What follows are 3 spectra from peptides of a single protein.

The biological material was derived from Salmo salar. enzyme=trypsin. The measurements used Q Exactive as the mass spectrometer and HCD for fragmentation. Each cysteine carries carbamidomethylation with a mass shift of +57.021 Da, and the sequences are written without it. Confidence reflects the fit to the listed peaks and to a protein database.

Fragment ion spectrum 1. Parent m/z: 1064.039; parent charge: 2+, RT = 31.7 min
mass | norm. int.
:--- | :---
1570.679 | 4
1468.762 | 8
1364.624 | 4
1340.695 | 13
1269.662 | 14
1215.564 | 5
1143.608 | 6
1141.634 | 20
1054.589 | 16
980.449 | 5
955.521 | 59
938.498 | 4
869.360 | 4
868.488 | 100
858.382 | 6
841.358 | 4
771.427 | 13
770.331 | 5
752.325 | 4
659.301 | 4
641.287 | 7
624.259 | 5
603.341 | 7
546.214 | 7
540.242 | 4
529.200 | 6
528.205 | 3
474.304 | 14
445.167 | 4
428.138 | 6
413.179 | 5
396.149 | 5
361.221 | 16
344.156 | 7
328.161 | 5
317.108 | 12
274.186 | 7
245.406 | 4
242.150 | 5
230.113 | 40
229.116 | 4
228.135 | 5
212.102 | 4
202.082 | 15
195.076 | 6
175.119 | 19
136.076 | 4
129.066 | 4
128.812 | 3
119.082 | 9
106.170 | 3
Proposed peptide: TQNSDLQAQSVSPPAELSVR, 0.99
Fragment assignments: 175.119 = y1+ | 274.186 = y2+ | 361.221 = y3+ | 474.304 = y4+ | 603.341 = y5+ | 771.427 = y7+ | 868.488 = y8+ | 955.521 = y9+ | 1054.589 = y10+ | 1141.634 = y11+ | 1269.662 = y12+ | 1340.695 = y13+ | 1468.762 = y14+ | 230.113 = b2+ | 344.156 = b3+ | 546.214 = b5+ | 659.301 = b6+ | 858.382 = b8+ | 938.498 = y9-NH3+ | 212.102 = b2-H2O+ | 413.179 = b4-H2O+ | 528.205 = b5-H2O+ | 641.287 = b6-H2O+ | 770.331 = b7-NH3+ | 841.358 = b8-NH3+ | 202.082 = int. NS | 229.116 = int. DL | 242.150 = int. LQ | 317.108 = int. NSD | 328.161 = int. QAQ | 445.167 = int. QNSD

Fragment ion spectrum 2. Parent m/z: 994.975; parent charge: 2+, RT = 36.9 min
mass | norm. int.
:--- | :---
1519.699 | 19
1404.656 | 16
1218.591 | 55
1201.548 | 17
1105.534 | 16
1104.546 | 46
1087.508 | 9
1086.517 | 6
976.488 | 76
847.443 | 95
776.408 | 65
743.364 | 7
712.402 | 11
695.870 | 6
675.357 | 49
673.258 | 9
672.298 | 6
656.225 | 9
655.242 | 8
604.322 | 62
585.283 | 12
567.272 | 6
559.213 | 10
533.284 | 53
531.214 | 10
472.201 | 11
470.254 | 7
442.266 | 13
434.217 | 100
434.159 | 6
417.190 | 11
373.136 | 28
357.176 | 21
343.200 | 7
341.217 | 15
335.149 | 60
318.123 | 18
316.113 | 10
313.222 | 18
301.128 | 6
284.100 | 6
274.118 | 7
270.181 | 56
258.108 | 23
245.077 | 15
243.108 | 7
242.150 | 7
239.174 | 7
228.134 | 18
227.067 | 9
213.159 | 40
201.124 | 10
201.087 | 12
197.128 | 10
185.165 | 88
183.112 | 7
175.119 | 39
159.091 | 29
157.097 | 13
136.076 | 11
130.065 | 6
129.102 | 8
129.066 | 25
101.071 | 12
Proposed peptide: IVGAEDWNQEATAAVVCR, 0.99
Fragment assignments: 175.119 = y1+ | 335.149 = y2+ | 434.217 = y3+ | 533.284 = y4+ | 604.322 = y5+ | 675.357 = y6+ | 776.408 = y7+ | 847.443 = y8+ | 976.488 = y9+ | 1104.546 = y10+ | 1218.591 = y11+ | 1404.656 = y12+ | 1519.699 = y13+ | 213.159 = b2+ | 270.181 = b3+ | 341.217 = b4+ | 470.254 = b5+ | 585.283 = b6+ | 318.123 = y2-NH3+ | 417.190 = y3-NH3+ | 1087.508 = y10-NH3+ | 1201.548 = y11-NH3+ | 567.272 = b6-H2O+ | 185.165 = a2+ | 313.222 = a4+ | 442.266 = a5+ | 129.066 = int. GA | 129.102 = int. VG-CO | 157.097 = int. VG | 201.087 = int. AE | 227.067 = int. ED-H2O | 228.134 = int. VGA | 242.150 = int. AAV | 243.108 = int. NQ | 245.077 = int. ED | 258.108 = int. QE | 301.128 = int. WN | 316.113 = int. AED | 357.176 = int. VGAE | 373.136 = int. GAED | 101.071 = Q immonium | 159.091 = W immonium

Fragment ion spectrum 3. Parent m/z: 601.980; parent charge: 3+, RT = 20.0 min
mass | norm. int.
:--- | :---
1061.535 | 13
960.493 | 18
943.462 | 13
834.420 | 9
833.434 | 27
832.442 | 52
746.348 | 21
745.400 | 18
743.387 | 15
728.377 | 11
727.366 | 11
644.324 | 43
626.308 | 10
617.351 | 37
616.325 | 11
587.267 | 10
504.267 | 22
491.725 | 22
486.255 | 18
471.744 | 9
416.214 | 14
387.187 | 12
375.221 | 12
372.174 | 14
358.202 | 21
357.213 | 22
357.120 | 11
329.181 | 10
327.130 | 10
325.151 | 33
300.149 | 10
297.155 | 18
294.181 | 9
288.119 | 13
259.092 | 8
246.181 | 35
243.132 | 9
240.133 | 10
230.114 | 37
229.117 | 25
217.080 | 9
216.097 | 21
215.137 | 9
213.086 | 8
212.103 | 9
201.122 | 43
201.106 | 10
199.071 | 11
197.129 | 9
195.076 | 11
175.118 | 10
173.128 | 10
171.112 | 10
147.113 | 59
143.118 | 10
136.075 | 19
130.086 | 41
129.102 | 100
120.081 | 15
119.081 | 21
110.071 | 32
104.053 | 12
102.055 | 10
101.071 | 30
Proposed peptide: VEKSEAVTQSQLEEVK, 0.99
Fragment assignments: 147.113 = y1+ | 246.181 = y2+ | 375.221 = y3+ | 504.267 = y4+ | 617.351 = y5+ | 745.400 = y6+ | 832.442 = y7+ | 960.493 = y8+ | 1061.535 = y9+ | 616.325 = y11++ | 229.117 = b2+ | 357.213 = b3+ | 644.324 = b6+ | 743.387 = b7+ | 129.102 = y1-H2O+ | 130.086 = y1-NH3+ | 358.202 = y3-NH3+ | 486.255 = y4-H2O+ | 728.377 = y6-NH3+ | 943.462 = y8-NH3+ | 471.744 = y8-H2O++ | 626.308 = b6-H2O+ | 201.122 = a2+ | 143.118 = int. AV-CO | 171.112 = int. AV | 199.071 = int. SE-H2O | 212.103 = int. TQ-H2O | 215.137 = int. LE-CO | 216.097 = int. QS | 217.080 = int. SE | 230.114 = int. TQ | 243.132 = int. LE | 259.092 = int. EE | 288.119 = int. SEA | 329.181 = int. VTQ | 372.174 = int. LEE | 387.187 = int. SEAV | 416.214 = int. KSEA | 101.071 = Q immonium | 102.055 = E immonium

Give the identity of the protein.
Scavenger receptor cysteine-rich type 1 protein M130 isoform X1 (LOC106570622, A0A1S3M5V7).

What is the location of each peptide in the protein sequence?
VEKSEAVTQSQLEEVK (83-98), TQNSDLQAQSVSPPAELSVR (99-118), IVGAEDWNQEATAAVVCR (456-473).

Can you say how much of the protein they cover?
54 of 527 residues; coverage 10%.